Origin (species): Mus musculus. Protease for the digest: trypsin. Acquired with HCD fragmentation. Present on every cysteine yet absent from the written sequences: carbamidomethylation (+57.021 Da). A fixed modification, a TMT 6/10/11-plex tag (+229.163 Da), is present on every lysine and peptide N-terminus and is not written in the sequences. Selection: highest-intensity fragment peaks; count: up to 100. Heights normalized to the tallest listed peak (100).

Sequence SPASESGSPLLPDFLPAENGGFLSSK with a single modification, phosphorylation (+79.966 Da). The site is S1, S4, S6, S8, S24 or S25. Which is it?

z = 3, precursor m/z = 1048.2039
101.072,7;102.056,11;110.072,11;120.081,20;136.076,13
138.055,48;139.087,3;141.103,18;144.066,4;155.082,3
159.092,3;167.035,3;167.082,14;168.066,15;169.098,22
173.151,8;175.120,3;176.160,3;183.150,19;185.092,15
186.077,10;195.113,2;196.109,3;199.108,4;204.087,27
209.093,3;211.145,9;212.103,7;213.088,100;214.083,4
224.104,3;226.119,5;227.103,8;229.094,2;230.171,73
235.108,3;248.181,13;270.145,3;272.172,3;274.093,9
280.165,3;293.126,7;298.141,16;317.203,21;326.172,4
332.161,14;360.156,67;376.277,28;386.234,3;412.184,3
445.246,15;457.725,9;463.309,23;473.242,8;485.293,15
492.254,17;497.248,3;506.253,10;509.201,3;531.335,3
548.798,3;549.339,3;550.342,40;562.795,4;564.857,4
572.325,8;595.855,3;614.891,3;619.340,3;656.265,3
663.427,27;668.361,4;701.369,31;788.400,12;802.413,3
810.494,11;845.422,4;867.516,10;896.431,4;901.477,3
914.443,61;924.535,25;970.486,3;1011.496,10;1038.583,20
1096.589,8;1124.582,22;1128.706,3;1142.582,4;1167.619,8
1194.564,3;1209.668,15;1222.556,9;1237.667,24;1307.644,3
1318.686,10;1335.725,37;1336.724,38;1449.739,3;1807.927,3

The modified site is S8, giving SPASESGS(+79.97)PLLPDFLPAENGGFLSSK. The signal assigned to b6 at 788.400 and b7 at 845.422 is compatible with S8 and not with S6. The observation of b4 at 572.325, b5 at 701.369 and b6 at 788.400 is consistent with S8 and inconsistent with S4. b1 at 317.203, b3 at 485.293 and b5 at 701.369 can be matched with the modification on S8, but not with it on S1.

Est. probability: 99%
Explained peaks:
- E immonium, 102.06
- F immonium, 120.08
- int. NGG, 229.09
- cleaved tag, 230.17
- int. PAE, 298.14
- b1, 317.20
- int. LPD, 326.17
- int. PDF, 360.16
- y1, 376.28
- int. PAEN, 412.18
- y2, 463.31
- int. LPDF, 473.24
- b3, 485.29
- y3, 550.34
- b4, 572.33
- y4, 663.43
- y11²⁺, 668.36
- b5, 701.37
- b6, 788.40
- y5, 810.49
- b7, 845.42
- y6, 867.52
- b8-H3PO4, 914.44
- y7, 924.54
- b9-H3PO4, 1011.50
- y8, 1038.58
- b10-H3PO4, 1124.58
- y9, 1167.62
- a10, 1194.56
- b10, 1222.56
- b11-H3PO4, 1237.67
- y11-NH3, 1318.69
- y11, 1335.73
- y11 iso1, 1336.72
- b13-H3PO4, 1449.74